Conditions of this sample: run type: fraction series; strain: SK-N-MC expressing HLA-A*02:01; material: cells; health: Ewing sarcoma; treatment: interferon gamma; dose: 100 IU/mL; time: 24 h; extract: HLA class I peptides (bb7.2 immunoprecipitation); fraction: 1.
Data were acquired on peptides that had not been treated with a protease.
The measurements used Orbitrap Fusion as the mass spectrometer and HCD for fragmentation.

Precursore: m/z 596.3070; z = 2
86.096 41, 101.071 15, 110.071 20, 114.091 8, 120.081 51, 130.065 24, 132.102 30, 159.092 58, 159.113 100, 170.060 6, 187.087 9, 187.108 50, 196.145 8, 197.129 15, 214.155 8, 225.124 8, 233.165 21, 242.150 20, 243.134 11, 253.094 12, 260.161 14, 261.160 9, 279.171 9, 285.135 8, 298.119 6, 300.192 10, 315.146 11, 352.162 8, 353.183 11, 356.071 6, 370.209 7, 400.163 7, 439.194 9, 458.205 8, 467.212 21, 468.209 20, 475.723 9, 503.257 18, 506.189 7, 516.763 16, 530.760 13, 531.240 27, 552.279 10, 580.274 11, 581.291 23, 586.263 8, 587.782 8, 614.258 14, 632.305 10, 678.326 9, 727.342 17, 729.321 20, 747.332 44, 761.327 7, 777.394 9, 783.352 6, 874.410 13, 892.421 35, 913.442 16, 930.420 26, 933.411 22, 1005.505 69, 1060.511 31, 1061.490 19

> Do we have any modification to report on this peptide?
No.

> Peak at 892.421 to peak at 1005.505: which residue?
The separation is 113.084, consistent with leucine or isoleucine (L/I) at residue mass 113.084.

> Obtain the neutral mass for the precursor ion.
1190.599 Da; that is (m/z − 1.00728) times 2.

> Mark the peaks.
159.113 -> a2 | 1005.505 -> y8 | 120.081 -> imm F | 187.108 -> b2 | 86.096 -> imm L/I | 892.421 -> y7 | 1060.511 -> b9 | 132.102 -> y1 | 110.071 -> imm H | 503.257 -> y8++ | 913.442 -> b8 | 530.760 -> b9++ | 874.410 -> y7-H2O | 253.094 -> internal DH | 300.192 -> b3 | 777.394 -> y6 | 261.160 -> y2-H2O | 678.326 -> y5 | 279.171 -> y2 | 114.091 -> y1-H2O | 285.135 -> internal HF | 352.162 -> internal VDH | 400.163 -> internal DHF

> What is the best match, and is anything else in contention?
SVIDVDHFFL
P(correct): 0.99

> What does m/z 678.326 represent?
The signal at m/z 678.326 is annotated y5: the last 5 residues (DHFFL), charge 1+.